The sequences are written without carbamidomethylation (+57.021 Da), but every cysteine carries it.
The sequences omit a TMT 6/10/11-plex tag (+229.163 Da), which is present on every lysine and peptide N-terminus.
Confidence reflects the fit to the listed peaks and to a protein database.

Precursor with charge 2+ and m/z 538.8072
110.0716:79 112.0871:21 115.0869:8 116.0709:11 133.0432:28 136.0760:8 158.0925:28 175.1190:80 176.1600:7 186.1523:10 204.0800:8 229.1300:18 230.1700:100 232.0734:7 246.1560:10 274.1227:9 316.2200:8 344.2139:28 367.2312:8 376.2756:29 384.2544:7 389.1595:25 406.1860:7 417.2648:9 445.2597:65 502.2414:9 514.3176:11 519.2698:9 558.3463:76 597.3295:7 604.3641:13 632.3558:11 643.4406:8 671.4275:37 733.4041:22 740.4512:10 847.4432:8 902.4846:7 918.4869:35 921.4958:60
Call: NTIICAR (confident, 99%)
Molecular formula: C42[13C]4H82N13[15N]O13S | Calculated mass: 1075.6011 Da | Precursor error: -1.2 ppm | Share of listed intensity explained: 66% | Cleavages seen: 6 of 6 | Source protein: ATP-citrate synthase (ACLY, P53396) | Protein positions: 909-915 | Observed mass: 1075.600 Da | Peptide ends: one end was not made by the enzyme | Order taken from the database: none
Fragment ions:
110.0716 79 n/a
112.0871 21 immonium R-NH3
115.0869 8 n/a
116.0709 11 n/a
133.0432 28 immonium C(cam)
136.0760 8 n/a
158.0925 28 y1-NH3+
175.1190 80 y1+
176.1600 7 n/a
186.1523 10 n/a
204.0800 8 internal CA-CO
229.1300 18 y2-NH3+
230.1700 100 tag ion
232.0734 7 internal CA
246.1560 10 y2+
274.1227 9 internal IC
316.2200 8 a1+
344.2139 28 b1+
367.2312 8 n/a
376.2756 29 n/a
384.2544 7 n/a
389.1595 25 y3-NH3+
406.1860 7 y3+
417.2648 9 a2+
445.2597 65 b2+
502.2414 9 y4-NH3+
514.3176 11 n/a
519.2698 9 y4+
558.3463 76 b3+
597.3295 7 n/a
604.3641 13 n/a
632.3558 11 y5+
643.4406 8 n/a
671.4275 37 b4+
733.4041 22 y6+
740.4512 10 n/a
847.4432 8 n/a
902.4846 7 b6+
918.4869 35 n/a
921.4958 60 n/a

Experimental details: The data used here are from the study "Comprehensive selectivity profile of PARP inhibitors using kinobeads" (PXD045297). Sample from Homo sapiens. Recorded for this sample: material: lysate mix of HEK293, K-562, HepG2 cells and placenta; method: kinobeads pull-down, TMT labelled. The proteins had been digested by trypsin.